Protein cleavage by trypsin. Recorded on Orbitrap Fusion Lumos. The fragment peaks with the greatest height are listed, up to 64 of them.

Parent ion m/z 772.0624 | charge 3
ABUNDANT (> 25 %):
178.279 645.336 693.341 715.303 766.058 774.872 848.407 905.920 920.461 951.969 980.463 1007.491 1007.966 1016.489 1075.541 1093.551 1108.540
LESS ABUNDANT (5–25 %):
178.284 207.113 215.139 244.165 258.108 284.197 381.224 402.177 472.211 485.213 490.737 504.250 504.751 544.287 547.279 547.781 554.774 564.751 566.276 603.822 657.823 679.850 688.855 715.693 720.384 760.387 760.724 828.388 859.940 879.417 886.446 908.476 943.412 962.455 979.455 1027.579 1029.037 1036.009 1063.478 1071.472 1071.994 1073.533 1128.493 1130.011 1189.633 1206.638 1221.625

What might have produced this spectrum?
EQLEHLETLITSFQTYHPK
How sure: confident, 99%

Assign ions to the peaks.
y2 244.165
y3 381.224
y4 544.287
y5 645.336
y7 920.461
y8 1007.491
y8++ 504.250
y9 1108.540
y9++ 554.774
y10 1221.625
y17++ 1029.037
b2 258.108
b7 879.417
b8 980.463
b8++ 490.737
b9 1093.551
b9++ 547.279
b10 1206.638
b10++ 603.822
b17++ 1036.009
b8-H2O 962.455
b9-H2O 1075.541
b12-H2O++ 688.855
p-H2O+++ 766.058
internal-TL 215.139
internal-TYH 402.177
y8++ isotope 504.751
b9++ isotope 547.781

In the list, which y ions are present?
y2, y3, y4, y5, y7, y8, y9, y10 and y17.